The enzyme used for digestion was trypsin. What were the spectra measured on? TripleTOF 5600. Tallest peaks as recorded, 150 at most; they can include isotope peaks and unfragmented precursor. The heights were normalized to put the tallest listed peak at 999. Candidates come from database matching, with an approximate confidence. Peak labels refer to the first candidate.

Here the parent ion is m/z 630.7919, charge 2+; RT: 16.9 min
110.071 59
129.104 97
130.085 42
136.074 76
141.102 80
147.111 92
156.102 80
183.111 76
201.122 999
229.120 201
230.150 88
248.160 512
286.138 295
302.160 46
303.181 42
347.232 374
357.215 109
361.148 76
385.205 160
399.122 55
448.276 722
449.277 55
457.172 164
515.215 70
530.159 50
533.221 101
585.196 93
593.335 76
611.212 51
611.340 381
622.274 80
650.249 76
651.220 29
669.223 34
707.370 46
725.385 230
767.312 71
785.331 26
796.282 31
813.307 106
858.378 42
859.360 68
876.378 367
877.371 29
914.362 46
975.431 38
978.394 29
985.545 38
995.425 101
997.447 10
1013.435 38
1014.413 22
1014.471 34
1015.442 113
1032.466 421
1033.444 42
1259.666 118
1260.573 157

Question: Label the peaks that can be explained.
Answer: y1 +K = 147.111; y2 +T = 248.160; y3 +V = 347.232; y4 +T = 448.276; y5 +Y = 611.340; y6 +N = 725.385; y7 +C(+47.98) = 876.378; y8 +V = 975.431; y9 +G = 1032.466; b2 +DI = 229.120; b3 +G = 286.138; b4 +V = 385.205; b6 +C(+47.98)N = 650.249; b7 +Y = 813.307; b8 +T = 914.362; b9 +V = 1013.435; y1-H2O = 129.104; y1-NH3 = 130.085; y2-H2O = 230.150; y5-H2O = 593.335; y6-H2O = 707.370; y7-H2O = 858.378; y7-NH3 = 859.360; y9-H2O = 1014.471; y9-NH3 = 1015.442; b7-NH3 = 796.282; b9-H2O = 995.425; a2 = 201.122; a4 = 357.215; precursor-NH3++ = 622.274; precursor = 1260.573; C(+47.98)NYT internal = 530.159; imm(Y) = 136.074; y4 M+1 = 449.277

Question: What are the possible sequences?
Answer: DIGVC(+47.98)NYTVTK
ID confidence: very likely
Not ruled out: none close